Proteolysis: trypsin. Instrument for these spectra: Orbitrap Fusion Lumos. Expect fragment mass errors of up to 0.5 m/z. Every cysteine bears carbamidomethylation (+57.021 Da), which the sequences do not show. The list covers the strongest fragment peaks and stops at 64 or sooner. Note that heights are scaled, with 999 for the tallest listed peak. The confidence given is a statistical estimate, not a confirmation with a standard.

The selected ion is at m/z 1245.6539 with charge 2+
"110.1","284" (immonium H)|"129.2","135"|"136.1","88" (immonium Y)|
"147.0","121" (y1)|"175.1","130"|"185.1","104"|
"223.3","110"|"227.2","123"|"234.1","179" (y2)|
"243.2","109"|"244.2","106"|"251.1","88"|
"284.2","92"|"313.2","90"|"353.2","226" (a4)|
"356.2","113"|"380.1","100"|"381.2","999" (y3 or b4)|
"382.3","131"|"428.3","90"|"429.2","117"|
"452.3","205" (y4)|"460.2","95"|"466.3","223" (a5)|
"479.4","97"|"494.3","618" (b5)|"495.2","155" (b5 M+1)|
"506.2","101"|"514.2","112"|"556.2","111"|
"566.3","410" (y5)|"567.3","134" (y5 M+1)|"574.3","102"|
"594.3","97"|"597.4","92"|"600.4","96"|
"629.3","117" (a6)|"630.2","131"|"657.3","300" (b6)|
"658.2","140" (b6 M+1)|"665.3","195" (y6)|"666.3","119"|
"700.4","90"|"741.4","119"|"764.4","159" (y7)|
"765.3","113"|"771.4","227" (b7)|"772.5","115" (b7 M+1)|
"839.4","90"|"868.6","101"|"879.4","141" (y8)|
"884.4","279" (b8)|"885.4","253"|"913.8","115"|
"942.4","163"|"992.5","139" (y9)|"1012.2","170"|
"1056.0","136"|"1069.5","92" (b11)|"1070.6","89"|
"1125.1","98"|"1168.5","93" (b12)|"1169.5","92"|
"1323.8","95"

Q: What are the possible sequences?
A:
* SGVHIYNLGAGVGSSVLDVVNAFSK | 99%

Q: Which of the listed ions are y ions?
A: y1, y2, y4, y5, y6, y7, y8 and y9.

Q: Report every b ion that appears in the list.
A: b5, b6, b7, b8, b11 and b12.

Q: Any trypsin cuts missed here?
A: No missed sites.

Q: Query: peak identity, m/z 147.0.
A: m/z 147.0 is assigned as y1, that is, the last residue (K), charge 1+.